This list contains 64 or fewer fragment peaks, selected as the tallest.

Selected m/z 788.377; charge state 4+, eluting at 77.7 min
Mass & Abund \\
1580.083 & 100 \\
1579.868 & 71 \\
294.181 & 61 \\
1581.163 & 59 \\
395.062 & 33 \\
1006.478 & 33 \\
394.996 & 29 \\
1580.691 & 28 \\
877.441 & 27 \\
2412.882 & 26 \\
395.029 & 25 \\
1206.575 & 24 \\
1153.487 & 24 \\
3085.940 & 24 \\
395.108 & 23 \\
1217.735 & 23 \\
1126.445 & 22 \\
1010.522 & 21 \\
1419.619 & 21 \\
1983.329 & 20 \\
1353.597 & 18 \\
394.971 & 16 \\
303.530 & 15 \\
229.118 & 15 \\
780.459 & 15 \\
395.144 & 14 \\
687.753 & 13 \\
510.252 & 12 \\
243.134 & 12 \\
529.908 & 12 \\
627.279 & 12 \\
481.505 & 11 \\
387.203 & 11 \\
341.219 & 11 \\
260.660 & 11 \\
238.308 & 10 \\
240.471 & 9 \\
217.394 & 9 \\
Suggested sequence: KQENYTLEEAVELAIGC[Carbamidomethyl]LSHTHSMDFK
Probability correct: 0.60
Fragment annotation: y2 at 294.181 | y5 at 627.279 | b7 at 877.441 | b8 at 1006.478 | b10 at 1206.575 | y12 at 1419.619

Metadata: Species sampled: Schistosoma mansoni. Recorded for this sample: material: esophageal fragment; time: adult, 45 days after mouse infection. Proteolytic enzyme: trypsin.